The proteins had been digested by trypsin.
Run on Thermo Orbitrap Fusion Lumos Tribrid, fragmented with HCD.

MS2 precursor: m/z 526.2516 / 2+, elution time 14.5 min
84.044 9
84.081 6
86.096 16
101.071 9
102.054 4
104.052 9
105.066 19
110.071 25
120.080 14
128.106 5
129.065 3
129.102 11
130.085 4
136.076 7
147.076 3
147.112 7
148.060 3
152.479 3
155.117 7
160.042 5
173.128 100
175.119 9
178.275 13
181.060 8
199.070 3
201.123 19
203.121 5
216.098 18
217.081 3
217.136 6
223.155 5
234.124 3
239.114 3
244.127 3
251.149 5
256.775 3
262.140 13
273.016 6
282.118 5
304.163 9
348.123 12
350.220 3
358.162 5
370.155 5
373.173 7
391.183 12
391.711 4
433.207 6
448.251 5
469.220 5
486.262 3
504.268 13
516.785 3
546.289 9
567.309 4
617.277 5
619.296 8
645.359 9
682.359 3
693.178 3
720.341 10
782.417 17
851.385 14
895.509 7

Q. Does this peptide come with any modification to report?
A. No reportable modification.

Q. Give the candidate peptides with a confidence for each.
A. TVMTDLEDK - 99%

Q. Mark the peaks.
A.
173.13 a2
201.12 b2
86.10 imm(L/I)
851.39 y7
262.14 y2
504.27 y4
348.12 int MTD
391.18 y3
129.10 y1-H2O
720.34 y6
84.04 imm(E-H2O)
104.05 imm(M)
619.30 y5
147.11 y1
373.17 y3-H2O
84.08 imm(K-NH3)
433.21 b4
358.16 int DLE
130.09 y1-NH3
102.05 imm(E)
199.07 int TD-H2O
217.08 int TD
244.13 y2-H2O
486.26 y4-H2O

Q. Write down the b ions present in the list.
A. b2 and b4.

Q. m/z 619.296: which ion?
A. The signal at m/z 619.296 corresponds to y5, namely the last 5 residues (DLEDK), charge 1+.

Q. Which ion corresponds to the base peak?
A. Peak at m/z 173.128, assigned a2: the first 2 residues (TV), charge 1+, minus CO.

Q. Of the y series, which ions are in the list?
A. y1, y2, y3, y4, y5, y6 and y7.